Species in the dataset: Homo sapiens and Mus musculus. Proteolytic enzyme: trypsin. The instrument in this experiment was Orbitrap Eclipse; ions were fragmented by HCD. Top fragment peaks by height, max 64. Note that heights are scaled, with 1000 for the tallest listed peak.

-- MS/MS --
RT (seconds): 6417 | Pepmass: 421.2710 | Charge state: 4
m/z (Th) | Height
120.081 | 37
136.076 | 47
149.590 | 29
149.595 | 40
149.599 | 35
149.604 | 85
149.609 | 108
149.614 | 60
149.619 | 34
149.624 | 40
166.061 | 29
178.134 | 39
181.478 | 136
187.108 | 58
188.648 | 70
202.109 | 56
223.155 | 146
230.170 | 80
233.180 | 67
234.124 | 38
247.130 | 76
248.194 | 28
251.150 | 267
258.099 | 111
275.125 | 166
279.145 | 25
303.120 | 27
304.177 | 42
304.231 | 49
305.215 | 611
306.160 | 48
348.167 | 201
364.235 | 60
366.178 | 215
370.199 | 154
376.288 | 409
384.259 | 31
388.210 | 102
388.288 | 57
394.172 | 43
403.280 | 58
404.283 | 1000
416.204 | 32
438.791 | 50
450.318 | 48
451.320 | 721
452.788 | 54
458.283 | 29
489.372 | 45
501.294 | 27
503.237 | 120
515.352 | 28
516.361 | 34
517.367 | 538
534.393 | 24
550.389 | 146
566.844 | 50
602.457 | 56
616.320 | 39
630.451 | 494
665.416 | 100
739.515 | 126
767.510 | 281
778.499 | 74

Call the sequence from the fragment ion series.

The neutral mass is 1681.055 Da for the 4+ precursor at m/z 421.2710.

The y series goes from the C-terminus, and its starting value is water plus a proton (19.018):
y1 451.320: +432.302 = K(+304.21)
y2 550.389: +99.069 = V
y3 665.416: +115.027 = D
y4 778.499: +113.083 = L/I
From the last y ion to the intact peptide (MH+): 903.56 = residues not identified by this step

From the N-terminus, the b series, with one proton (1.007) as its origin:
b1 404.283: +403.276 = V with the terminal +304.21
b2 517.367: +113.084 = L/I
b3 630.451: +113.084 = L/I
b4 767.510: +137.059 = H

Given the precursor mass, the b ion at 767.510 and the y ion at 778.499 break bonds that are 137.06 apart: H

Peptide match (tmtpro)-VLLHHLDVK(tmtpro); calc. mass 1681.054 Da. Note that the steps do not separate L from I.

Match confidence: 0.99
Identified fragments: {"y1": 451.320, "y2": 550.389, "y3": 665.416, "y4": 778.499, "y5++": 458.283, "b1": 404.283, "b2": 517.367, "b3": 630.451, "b4": 767.510, "b4++": 384.259, "b5++": 452.788, "b7++": 566.844, "a1": 376.288, "a2": 489.372, "a3": 602.457, "a4": 739.515, "internal LH-CO": 223.155, "internal HH-CO": 247.130, "internal LH": 251.150, "internal HH": 275.125, "internal LLH": 364.235, "internal HLD": 366.178, "internal LHH": 388.210, "internal LLHH": 501.294, "internal HHLD": 503.237, "whole tag": 305.215}